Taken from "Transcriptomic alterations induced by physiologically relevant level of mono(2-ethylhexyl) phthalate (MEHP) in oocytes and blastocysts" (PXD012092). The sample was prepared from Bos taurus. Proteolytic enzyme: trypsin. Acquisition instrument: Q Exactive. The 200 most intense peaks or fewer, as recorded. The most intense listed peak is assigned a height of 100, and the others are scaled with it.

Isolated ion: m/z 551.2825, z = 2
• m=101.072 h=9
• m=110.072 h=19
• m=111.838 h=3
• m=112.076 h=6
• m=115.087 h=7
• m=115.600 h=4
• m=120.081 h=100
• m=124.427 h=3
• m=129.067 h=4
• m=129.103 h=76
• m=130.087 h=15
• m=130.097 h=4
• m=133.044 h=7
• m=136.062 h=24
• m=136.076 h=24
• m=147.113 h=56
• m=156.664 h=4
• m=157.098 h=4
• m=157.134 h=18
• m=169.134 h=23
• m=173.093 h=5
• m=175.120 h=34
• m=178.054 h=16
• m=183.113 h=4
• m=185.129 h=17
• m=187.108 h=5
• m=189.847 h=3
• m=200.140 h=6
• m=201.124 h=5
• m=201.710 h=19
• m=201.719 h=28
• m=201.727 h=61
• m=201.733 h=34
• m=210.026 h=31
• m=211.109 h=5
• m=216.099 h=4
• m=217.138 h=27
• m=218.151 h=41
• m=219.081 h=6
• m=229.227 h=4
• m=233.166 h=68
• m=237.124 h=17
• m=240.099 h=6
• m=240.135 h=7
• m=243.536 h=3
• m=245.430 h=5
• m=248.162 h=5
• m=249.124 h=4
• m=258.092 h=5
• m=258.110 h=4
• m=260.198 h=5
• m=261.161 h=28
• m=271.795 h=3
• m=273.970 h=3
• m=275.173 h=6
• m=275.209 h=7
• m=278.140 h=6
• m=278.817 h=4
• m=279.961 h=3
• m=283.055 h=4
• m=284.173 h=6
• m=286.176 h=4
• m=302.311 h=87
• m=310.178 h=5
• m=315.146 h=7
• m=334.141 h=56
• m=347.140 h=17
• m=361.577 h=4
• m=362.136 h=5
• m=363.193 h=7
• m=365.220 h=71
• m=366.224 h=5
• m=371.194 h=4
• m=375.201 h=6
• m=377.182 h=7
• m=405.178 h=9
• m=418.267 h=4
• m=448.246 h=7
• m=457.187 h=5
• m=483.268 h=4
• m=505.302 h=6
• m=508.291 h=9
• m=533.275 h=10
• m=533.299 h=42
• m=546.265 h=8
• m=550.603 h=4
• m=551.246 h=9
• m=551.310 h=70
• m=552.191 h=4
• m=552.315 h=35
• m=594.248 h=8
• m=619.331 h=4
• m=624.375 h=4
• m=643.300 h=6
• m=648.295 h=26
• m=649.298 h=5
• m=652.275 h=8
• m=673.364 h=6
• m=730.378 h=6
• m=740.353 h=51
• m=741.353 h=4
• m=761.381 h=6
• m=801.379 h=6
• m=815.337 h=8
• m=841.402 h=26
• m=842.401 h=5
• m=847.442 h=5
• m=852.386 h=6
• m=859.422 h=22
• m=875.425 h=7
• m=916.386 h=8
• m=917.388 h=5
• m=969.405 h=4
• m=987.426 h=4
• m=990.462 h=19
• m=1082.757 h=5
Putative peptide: LFTPC(cam)AQHK
Reliability: 99%
Mods: carbamidomethylation on C5
Precursor error: +6.1 ppm
Matched intensity: 28%
Backbone bonds with an ion: 6 of 8
Observed mass: 1100.550 Da
Order not shown by the fragments: L1-F2, A6-Q7
Matched peaks:
imm. Q	101.072
imm. H	110.072
imm. F	120.081
y1-H2O	129.103
y1-NH3	130.087
imm. C(cam)	133.044
y1	147.113
a2	233.166
b2	261.161
y2	284.173
int. PC(cam)AQ	457.187
y4	483.268
int. PC(cam)AQH	594.248
y5	643.300
y6	740.353
y6+i	741.353
y7	841.402
y7+i	842.401